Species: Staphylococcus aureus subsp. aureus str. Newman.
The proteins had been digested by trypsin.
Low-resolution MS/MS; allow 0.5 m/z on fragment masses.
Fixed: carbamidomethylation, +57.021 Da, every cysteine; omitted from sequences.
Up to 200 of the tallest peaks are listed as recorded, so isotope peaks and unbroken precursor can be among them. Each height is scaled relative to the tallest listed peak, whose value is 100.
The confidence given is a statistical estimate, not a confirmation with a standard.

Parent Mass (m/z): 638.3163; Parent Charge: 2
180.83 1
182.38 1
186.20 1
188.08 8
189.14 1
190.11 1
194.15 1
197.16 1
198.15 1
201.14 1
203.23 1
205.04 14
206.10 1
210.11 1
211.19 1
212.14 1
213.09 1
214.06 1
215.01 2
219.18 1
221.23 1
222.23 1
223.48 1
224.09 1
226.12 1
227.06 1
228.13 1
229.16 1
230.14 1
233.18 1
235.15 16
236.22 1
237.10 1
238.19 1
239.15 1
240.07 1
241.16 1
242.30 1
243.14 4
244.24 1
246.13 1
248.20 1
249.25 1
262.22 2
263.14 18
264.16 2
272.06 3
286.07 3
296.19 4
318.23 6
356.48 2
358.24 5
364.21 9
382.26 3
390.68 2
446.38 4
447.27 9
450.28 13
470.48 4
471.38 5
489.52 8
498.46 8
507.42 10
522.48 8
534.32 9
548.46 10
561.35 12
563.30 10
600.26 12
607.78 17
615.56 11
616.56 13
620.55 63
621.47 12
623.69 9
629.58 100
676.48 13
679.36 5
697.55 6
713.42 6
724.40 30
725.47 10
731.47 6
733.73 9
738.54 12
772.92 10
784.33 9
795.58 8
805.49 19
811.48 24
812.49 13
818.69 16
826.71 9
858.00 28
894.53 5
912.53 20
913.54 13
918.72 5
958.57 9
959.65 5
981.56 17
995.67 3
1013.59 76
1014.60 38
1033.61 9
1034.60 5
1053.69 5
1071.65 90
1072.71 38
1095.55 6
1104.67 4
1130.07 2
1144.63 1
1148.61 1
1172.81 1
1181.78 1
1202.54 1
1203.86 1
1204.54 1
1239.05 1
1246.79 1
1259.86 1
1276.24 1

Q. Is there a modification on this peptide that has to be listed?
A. No, nothing to report.

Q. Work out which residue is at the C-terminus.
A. That is tryptophan (W).

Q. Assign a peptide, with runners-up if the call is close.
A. YVTTSYDKLW, probability 0.99

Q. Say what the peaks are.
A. 205.04 (y1) | 318.23 (y2) | 446.38 (y3) | 561.35 (y4) | 724.40 (y5) | 811.48 (y6) | 912.53 (y7) | 1013.59 (y8) | 507.42 (y8++) | 263.14 (b2) | 364.21 (b3) | 958.57 (b8) | 1071.65 (b9) | 894.53 (y7-H2O) | 995.67 (y8-H2O) | 498.46 (y8-H2O++) | 1095.55 (y9-NH3) | 447.27 (b4-H2O) | 534.32 (b5-H2O) | 1053.69 (b9-H2O) | 235.15 (a2) | 629.58 (precursor-H2O++) | 725.47 (y5 iso1) | 812.49 (y6 iso1) | 913.54 (y7 iso1) | 959.65 (b8 iso1) | 1014.60 (y8 iso1) | 1072.71 (b9 iso1)

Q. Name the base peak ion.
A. The ion observed at m/z 629.58 is precursor-H2O++. It represents the whole peptide after loss of water.

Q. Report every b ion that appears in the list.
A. b2, b3, b8 and b9.